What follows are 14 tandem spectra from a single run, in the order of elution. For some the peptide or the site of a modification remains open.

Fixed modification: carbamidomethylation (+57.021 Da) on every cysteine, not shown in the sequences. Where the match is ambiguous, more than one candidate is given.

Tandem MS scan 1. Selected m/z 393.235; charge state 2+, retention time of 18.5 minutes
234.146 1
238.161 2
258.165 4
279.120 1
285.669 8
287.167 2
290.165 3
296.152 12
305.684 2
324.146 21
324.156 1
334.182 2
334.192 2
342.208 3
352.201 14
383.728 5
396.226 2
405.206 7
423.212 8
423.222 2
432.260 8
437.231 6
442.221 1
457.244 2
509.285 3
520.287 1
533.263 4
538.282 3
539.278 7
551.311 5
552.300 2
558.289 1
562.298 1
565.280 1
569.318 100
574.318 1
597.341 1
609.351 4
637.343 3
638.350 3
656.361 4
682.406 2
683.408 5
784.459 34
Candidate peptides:
1. TIPEPVK selected as M+2, likely
Interpreted peaks: y5+ = 569.32, prec-NH3++ = 383.73, y5-H2O+ = 551.31, y6+ isotope = 683.41, b6+ isotope = 638.35, b5+ = 538.28, b6+ = 637.34, y6+ = 682.41, b4-H2O+ = 423.22, y5-NH3+ = 552.30, int. PEP = 324.16

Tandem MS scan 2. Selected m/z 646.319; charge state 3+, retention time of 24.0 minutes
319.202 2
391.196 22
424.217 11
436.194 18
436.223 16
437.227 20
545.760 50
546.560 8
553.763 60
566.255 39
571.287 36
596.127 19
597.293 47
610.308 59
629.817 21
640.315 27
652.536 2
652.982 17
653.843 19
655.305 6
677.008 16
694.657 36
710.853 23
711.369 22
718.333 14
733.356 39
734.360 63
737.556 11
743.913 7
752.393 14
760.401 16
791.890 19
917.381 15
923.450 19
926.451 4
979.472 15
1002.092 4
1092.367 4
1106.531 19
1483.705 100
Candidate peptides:
1. EPQVYTLP(+15.99)PSREEM(+15.99)TK, unlikely
2. EPQVYTLPP(+15.99)SREEM(+15.99)TK, unlikely
Interpreted peaks (best match): y12+ = 1483.71, y9++ = 553.76, y10++ = 610.31, y12-H2O++ = 733.36, prec-H2O+++ = 640.32, int. QVY = 391.20, y9+ = 1106.53, y13++ = 791.89, b4-H2O+ = 436.22, b6+ = 718.33, b8-H2O+ = 926.45

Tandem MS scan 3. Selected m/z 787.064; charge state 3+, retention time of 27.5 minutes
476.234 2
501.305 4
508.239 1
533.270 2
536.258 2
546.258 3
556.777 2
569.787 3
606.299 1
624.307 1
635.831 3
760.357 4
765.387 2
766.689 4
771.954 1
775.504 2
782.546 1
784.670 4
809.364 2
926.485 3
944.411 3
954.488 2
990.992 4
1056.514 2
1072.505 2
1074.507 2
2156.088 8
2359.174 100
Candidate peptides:
1. GQP(+15.99)REPQVYTLPPSREEMTK, unlikely
2. GQPREP(+15.99)QVYTLPPSREEMTK, unlikely
Interpreted peaks (best match): prec+ = 2359.17, y18-H2O+ = 2156.09, b17++ = 990.99, y11-H2O++ = 635.83, b16++ = 926.49, y9+ = 1074.51, b9++ = 536.26, b18++ = 1056.51, y4+ = 508.24

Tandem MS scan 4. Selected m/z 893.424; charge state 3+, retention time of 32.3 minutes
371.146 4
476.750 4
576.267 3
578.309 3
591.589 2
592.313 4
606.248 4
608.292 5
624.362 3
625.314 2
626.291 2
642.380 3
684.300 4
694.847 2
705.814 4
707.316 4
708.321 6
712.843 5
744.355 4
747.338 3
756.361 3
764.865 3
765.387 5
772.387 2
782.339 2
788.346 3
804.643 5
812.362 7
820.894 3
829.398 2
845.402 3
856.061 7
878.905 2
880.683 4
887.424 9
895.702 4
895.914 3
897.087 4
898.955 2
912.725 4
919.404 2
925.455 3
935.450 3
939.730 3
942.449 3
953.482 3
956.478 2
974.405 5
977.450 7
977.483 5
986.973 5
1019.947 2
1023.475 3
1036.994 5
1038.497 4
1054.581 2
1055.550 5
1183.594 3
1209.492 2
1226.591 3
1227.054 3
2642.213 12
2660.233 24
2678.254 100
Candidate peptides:
1. VQWKVDN(+0.98)ALQSGNSQESVTEQDSK, possible
2. VQ(+0.98)WKVDNALQSGNSQESVTEQDSK, unlikely
Interpreted peaks (best match): prec+ = 2678.25, prec-H2O+++ = 887.42, y15++ = 812.36, b18-H2O++ = 977.48, b19++ = 1036.99, b13-NH3++ = 712.84, b9+ = 1055.55, y6+ = 707.32, b10++ = 592.31, b5-NH3+ = 624.36, b10+ = 1183.59, y17-NH3++ = 895.91, b14-NH3++ = 756.36, b14++ = 764.87, b8-NH3+ = 925.46

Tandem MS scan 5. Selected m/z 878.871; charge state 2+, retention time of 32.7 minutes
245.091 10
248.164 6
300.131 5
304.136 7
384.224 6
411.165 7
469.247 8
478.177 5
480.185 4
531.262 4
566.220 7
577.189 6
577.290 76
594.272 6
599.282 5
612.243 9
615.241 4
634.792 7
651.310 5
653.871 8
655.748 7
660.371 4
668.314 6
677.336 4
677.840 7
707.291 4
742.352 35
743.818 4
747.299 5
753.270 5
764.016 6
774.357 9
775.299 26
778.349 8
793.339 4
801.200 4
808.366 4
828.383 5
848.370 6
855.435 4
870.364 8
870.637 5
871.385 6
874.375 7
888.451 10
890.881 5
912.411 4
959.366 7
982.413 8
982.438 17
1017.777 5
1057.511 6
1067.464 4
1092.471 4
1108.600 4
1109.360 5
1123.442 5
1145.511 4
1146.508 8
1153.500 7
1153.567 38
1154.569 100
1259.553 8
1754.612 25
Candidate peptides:
1. GNAGQ(-17.03)SNYGFANSAMER, unlikely
Interpreted peaks: b8+ = 775.30, y9+ = 982.44, b7+ = 612.24, y7+ = 778.35, prec-NH3++ = 870.36, y11+ = 1259.55, b5+ = 411.17, b4+ = 300.13, y10+ = 1145.51, y15++ = 793.34, b6-H2O+ = 480.19

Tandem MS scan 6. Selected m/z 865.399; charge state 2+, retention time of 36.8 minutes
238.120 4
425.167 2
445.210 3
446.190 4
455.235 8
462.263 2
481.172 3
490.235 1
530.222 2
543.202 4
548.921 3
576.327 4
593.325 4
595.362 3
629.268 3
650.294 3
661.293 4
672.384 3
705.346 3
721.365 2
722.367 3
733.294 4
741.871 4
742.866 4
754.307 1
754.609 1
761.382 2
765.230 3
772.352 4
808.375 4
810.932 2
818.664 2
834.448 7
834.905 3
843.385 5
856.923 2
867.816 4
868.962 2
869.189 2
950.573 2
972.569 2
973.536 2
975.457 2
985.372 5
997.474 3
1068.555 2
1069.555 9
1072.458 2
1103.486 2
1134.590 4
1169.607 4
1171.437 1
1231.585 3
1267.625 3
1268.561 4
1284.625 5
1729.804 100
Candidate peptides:
1. DDSKN(+0.98)TAYLQMN(+0.98)SLK, likely
Interpreted peaks: prec+ = 1729.80, y7+ = 834.45, y11+ = 1284.63, b7+ = 733.29, b11+ = 1268.56, b4+ = 446.19, b5-H2O+ = 543.20, y13-NH3++ = 741.87, y10+ = 1169.61, y11-NH3+ = 1267.63, y4+ = 462.26, y6+ = 721.37, y9+ = 1068.56

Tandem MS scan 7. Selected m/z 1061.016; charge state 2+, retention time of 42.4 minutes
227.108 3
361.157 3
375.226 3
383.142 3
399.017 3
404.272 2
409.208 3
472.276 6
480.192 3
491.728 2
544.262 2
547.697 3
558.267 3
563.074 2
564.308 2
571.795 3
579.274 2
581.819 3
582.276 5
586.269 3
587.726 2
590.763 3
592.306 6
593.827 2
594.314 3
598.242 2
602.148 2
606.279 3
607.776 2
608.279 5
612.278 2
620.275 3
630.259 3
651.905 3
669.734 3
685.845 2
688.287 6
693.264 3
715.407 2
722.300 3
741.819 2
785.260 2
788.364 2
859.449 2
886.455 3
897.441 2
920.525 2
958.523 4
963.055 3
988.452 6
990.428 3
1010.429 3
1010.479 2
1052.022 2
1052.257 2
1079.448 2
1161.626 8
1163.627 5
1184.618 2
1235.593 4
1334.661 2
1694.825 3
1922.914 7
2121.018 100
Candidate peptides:
1. TPEVTCVVVD(-18.01)VSHEDPEVK, unlikely
2. TPEVTCVVVDVSHED(-18.01)PEVK, unlikely
3. TPEVTCVVVDVSHE(-18.01)DPEVK, unlikely
4. TPEVTCVVVDVS(-18.01)HEDPEVK, unlikely
Interpreted peaks (best match): prec+ = 2121.02, y17+ = 1922.91, y4+ = 472.28, y11+ = 1235.59, y15+ = 1694.83, y3+ = 375.23, b4-H2O+ = 409.21, y18++ = 1010.48, y12+ = 1334.66, y16++ = 897.44

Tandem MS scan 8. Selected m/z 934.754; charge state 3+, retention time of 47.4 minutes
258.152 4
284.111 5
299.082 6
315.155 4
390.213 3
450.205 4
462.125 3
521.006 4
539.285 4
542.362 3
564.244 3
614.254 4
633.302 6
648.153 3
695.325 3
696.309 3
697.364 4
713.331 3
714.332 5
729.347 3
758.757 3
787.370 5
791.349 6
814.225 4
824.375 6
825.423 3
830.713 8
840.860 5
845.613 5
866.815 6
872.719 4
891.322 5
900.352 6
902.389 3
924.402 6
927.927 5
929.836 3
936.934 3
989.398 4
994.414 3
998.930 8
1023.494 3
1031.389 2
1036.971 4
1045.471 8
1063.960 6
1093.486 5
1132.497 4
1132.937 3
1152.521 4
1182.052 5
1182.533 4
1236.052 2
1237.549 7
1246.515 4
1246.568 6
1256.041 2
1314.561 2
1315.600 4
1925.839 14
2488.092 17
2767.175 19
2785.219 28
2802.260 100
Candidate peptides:
1. WQQGNVFSCSVMHEALHN(+0.98)HYTQK, unlikely
2. WQEGNVFSCSVMHEALHNHYTQK, unlikely
Interpreted peaks (best match): prec+ = 2802.26, y21+ = 2488.09, y16-NH3+ = 1925.84, y17++ = 1045.47, b18++ = 1063.96, y4+ = 539.29, y17-NH3++ = 1036.97, b19++ = 1132.50, b6-NH3+ = 696.31, y8-H2O+ = 1023.49, b6-H2O+ = 695.33, b6+ = 713.33, y21-NH3++ = 1236.05, b21-NH3++ = 1256.04

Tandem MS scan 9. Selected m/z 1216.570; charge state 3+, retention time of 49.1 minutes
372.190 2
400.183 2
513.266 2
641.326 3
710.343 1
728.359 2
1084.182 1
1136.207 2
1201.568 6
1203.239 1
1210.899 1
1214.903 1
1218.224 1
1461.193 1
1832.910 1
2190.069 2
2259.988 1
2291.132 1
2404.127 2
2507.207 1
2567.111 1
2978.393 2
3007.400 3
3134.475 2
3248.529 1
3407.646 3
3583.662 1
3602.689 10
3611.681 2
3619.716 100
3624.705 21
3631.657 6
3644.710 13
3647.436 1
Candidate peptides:
1. VDNALQSGNSQESVT(+27.99)EQDSKDSTYSLSSTLTLSK, unlikely
2. VDNALQSGNSQES(+27.99)VTEQDSKDSTYSLSSTLTLSK, unlikely
3. VDNALQSGNS(+27.99)QESVTEQDSKDSTYSLSSTLTLSK, unlikely
Interpreted peaks (best match): b6+ = 641.33, y28+ = 3007.40, b5+ = 513.27, b4+ = 400.18, a4+ = 372.19, b7+ = 728.36, y17+ = 1832.91, prec-NH3+++ = 1210.90, b7-H2O+ = 710.34, y30+ = 3248.53

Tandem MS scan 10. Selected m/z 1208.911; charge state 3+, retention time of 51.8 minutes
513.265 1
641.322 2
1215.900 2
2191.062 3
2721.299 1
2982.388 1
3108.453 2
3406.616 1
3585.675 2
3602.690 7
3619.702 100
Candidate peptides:
1. AWDIAIATM(+15.99)KVGEVCHITCKPEYAYGSAGSPPK selected as M+1, unlikely
2. AW(+15.99)DIAIATMKVGEVCHITCKPEYAYGSAGSPPK selected as M+1, unlikely
3. AWDIAIATMKVGEVCHITCKPEYAYGSAGSP(+15.99)PK selected as M+1, unlikely
4. AWDIAIATMKVGEVCHITCKPEYAYGSAGSPP(+15.99)K selected as M+1, unlikely
Interpreted peaks (best match): none made

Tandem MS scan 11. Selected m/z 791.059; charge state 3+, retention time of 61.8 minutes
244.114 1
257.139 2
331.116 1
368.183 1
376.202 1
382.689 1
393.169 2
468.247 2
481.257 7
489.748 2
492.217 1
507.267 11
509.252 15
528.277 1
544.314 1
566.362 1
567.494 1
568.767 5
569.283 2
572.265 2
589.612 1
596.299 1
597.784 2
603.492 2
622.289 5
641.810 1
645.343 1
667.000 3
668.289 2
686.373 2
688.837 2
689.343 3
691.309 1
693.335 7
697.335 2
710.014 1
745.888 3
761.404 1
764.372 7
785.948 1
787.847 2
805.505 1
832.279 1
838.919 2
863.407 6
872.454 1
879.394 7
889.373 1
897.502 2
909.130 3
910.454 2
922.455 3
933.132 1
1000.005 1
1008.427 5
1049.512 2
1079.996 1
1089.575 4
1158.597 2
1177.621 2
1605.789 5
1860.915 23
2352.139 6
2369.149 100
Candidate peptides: no reliable match

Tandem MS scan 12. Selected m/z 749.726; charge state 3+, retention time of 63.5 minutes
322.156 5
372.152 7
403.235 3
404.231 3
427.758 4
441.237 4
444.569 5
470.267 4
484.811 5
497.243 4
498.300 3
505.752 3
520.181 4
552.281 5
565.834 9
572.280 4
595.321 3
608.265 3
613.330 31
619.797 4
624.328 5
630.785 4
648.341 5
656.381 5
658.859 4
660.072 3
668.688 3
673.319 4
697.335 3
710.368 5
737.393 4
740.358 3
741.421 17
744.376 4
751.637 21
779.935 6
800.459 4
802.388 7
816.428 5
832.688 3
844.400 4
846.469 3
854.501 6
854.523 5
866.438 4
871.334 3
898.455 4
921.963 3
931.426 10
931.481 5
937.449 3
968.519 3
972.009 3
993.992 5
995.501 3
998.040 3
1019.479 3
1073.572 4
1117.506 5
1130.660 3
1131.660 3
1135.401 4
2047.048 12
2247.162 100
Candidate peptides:
1. SLFPEN(+0.98)LQ(+0.98)ADKKGRPTTAGSK, unlikely
Interpreted peaks: prec+ = 2247.16, y19+ = 2047.05, b8+ = 931.43, y11++ = 565.83, b7+ = 802.39, y15++ = 779.94, b10+ = 1117.51, y13++ = 658.86, y11+ isotope = 1131.66, y11+ = 1130.66

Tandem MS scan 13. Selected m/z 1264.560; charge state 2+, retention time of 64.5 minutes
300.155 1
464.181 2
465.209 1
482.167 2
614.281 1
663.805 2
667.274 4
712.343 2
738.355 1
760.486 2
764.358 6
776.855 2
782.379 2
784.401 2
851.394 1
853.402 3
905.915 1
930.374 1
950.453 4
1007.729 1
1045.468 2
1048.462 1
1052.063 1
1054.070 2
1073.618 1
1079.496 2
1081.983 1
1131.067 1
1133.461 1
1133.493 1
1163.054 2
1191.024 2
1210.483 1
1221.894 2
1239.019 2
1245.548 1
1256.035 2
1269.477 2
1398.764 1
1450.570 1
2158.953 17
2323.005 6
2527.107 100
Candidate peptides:
1. AYYLACGFCRWTSRDVGMADK selected as M+1, possible
Interpreted peaks: y10+ = 1079.50, b20++ = 1191.02, b19++ = 1133.49

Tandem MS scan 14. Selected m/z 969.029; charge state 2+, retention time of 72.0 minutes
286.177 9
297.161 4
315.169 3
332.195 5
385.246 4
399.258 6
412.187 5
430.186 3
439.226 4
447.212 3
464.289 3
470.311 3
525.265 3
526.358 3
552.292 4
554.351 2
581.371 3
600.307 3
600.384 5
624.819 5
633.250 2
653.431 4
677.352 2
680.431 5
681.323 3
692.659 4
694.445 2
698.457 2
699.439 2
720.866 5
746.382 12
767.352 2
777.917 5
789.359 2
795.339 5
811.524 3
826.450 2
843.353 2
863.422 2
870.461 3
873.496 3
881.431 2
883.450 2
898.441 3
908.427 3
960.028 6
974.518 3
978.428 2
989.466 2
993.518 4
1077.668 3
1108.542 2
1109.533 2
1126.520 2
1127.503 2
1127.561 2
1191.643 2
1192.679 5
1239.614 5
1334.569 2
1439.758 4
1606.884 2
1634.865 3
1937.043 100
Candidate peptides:
1. VVSVLTVLHQDWLNGKE, probable
Interpreted peaks: prec+ = 1937.04, y6+ = 746.38, b3+ = 286.18, prec-H2O++ = 960.03, int. VSVL = 399.26, y10+ = 1239.61, b7-H2O+ = 680.43, b4+ = 385.25, y14-NH3+ = 1634.87, b6-H2O+ = 581.37, b8+ = 811.52, y3-H2O+ = 315.17, y4+ = 447.21, y4-NH3+ = 430.19, y14++ = 826.45, y8+ = 989.47, y9+ = 1126.52, b7+ = 698.46

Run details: Cleavage enzyme: trypsin. Tandem mass spectra were obtained on Q Exactive.